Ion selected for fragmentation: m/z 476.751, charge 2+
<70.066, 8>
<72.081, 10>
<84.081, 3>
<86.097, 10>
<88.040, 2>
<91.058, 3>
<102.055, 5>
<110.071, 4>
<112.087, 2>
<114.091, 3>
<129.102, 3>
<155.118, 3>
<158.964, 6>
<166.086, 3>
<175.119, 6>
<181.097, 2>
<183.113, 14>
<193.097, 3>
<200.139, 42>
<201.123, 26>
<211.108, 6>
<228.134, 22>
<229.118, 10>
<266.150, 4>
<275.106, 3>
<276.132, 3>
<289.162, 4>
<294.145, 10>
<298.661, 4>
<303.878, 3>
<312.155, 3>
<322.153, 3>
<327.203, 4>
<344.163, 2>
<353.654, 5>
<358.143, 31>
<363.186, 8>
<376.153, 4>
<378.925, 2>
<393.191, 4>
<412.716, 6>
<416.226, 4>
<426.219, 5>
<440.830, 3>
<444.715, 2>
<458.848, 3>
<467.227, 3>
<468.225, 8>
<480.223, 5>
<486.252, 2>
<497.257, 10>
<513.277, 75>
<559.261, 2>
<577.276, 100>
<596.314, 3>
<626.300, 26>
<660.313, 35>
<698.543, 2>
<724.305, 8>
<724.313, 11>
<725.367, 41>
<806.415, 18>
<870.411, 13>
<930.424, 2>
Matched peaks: 175.119 = y1 +R | 289.162 = y3 +GG | 426.219 = y4 +H | 497.257 = y5 +A | 626.300 = y6 +E | 725.367 = y7 +V | 363.186 = y7++ | 228.134 = b2 +NI | 327.203 = b3 +V | 211.108 = b2-NH3 | 200.139 = a2 | 72.081 = immonium V | 86.097 = immonium L/I | 102.055 = immonium E | 110.071 = immonium H | 112.087 = immonium R-NH3
Interpretation: NIVEAHGGR, probability 99%
PTMs: none
Cleavages seen: 6 of 8
Order not shown by the fragments: N1-I2

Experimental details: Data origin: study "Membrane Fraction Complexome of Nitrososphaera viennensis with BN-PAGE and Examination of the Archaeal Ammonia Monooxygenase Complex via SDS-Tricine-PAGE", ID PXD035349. The origin of the sample is Nitrososphaera viennensis EN76. Digestion: trypsin. Mass spectrometer used: Q Exactive HF. Processing: isotope clusters collapsed and converted to charge 1; other peaks left as measured.